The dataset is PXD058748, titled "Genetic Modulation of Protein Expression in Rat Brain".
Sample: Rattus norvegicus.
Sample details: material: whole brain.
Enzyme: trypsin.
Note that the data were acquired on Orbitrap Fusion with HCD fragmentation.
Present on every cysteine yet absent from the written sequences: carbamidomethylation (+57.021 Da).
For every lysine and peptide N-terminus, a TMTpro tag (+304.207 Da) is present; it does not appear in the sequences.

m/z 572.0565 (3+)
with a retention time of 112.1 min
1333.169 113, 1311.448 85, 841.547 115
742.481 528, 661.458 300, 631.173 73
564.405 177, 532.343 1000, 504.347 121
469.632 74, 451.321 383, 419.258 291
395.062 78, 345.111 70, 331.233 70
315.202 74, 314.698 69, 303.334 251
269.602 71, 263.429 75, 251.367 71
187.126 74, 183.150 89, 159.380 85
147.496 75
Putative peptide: NIPIVVLPLK
Est. probability: 0.99
Modifications: only the fixed ones | Matched intensity: 68% | Cleavages seen: 7 of 9 | Taxon: Rattus norvegicus
Marked peaks:
ion	m/z
y3²⁺	331.233
b1	419.258
y1	451.321
a2	504.347
b2	532.343
y2	564.405
y3	661.458
b4	742.481
b5	841.547